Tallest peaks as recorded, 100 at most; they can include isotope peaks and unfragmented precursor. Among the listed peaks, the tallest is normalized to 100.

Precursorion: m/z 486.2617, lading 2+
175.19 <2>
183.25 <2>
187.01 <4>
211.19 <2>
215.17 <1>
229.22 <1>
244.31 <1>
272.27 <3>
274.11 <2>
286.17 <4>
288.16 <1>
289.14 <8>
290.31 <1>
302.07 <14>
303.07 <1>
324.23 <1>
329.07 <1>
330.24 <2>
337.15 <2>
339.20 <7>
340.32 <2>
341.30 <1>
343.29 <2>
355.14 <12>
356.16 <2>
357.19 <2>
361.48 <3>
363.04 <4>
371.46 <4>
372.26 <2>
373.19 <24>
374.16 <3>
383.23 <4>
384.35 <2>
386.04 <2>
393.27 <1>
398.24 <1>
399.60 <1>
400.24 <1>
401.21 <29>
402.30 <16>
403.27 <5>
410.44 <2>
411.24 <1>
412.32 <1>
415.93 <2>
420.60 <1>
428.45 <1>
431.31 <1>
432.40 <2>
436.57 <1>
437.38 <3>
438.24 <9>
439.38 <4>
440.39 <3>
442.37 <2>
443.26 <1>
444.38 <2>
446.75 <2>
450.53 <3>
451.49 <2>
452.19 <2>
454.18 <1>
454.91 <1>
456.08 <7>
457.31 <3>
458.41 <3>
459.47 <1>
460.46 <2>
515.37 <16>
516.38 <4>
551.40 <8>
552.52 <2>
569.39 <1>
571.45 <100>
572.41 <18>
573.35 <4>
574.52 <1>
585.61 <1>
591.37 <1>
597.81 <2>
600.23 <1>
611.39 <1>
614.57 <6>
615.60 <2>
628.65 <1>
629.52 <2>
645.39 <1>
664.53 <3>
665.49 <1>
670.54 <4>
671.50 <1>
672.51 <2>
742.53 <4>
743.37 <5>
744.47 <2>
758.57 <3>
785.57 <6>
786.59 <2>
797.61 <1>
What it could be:
1) ADDVPLSVR (99%)
Error: +0.5 ppm
Matched intensity: 46%
Bond coverage: 5 of 8
Residues whose order the peaks leave open: A1-D2, P5-L6, S7-V8
What each peak is: 175.19: y1 | 361.48: y3 | 571.45: y5 | 785.57: y7 | 187.01: b2 | 302.07: b3 | 401.21: b4 | 383.23: b4-H2O | 373.19: a4 | 572.41: y5 iso1 | 786.59: y7 iso1

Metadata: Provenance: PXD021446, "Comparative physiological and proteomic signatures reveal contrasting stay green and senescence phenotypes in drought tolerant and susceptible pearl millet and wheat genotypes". Species listed for the study: Triticum aestivum and [Pennisetum] glaucum subsp. monodii. SDS/phenol protein extraction, SDS-PAGE pre-fractionation, in-gel trypsin digestion; 1 µg peptides on EASY-Spray C18 50 cm column, 90 min gradient, nESI-MS/MS on LTQ Orbitrap Elite, top-20 CID data-dependent acquisition; NSAF label-free quantification. Experimental condition: extract: total protein, SDS-PAGE pre-fractionated, in-gel tryptic digest. Digestion of the proteins employed trypsin. Recorded with CID fragmentation (instrument: LTQ Orbitrap Elite). Fragment masses are of low resolution, good to about 0.5 m/z.